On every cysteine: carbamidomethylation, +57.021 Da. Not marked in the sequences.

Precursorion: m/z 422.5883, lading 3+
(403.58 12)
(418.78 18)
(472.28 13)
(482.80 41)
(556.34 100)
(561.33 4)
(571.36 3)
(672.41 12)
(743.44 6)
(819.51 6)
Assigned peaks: 418.78 is y7++ | 482.80 is y8++ | 556.34 is y9++ | 403.58 is y10+++ | 819.51 is y7-NH3+
Peptide candidates:
- GPFQVVRPPLR	0.90
Modified residues: none
Elemental formula: C59H96N18O13
Mass error: +2.1 ppm
Backbone bonds with an ion: 4 of 10
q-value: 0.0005
Observed mass: 1264.743 Da
Order not shown by the fragments: V5-R11

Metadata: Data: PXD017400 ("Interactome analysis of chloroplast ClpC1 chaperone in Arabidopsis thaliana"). Sampled organism(s): Arabidopsis thaliana. Recorded for this sample: material: rosette leaf, StrepTactin affinity eluate. Enzyme: trypsin. Spectra were acquired on Q Exactive.